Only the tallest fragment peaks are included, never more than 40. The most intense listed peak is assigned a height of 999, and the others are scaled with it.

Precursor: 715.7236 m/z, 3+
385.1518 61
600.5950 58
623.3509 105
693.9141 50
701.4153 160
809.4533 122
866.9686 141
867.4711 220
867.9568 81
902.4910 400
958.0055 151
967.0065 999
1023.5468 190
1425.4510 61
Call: VLEADSEPRLDALLTSFLR - 90%
Elemental formula: C95H157N25O31
Mass error: +0.6 ppm
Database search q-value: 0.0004
Measured neutral mass: 2144.149 Da
Order not shown by the fragments: S6-E7, P8-L14, T15-R19
Fragment matches:
| m/z | ion |
|---|---|
| 623.3509 | y5 |
| 701.4153 | y12++ |
| 809.4533 | y14++ |
| 866.9686 | y15++ |
| 867.4711 | y15++ isotope |
| 902.4910 | y16++ |
| 958.0055 | y17-H2O++ |
| 967.0065 | y17++ |
| 1023.5468 | y18++ |

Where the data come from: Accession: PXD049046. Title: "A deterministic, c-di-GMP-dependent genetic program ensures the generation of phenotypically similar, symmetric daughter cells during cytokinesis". Taxonomy: Myxococcus xanthus. Recorded for this sample: material: cells; treatment: biotin 100 µM and cephalexin 35 µg/ml; time: 4 h; medium: 1% CTT liquid medium; extract: streptavidin enrichment of biotinylated proteins, on-bead tryptic digest. Proteins were digested with trypsin. Fragment spectra were generated by HCD and measured on Orbitrap Exploris 480.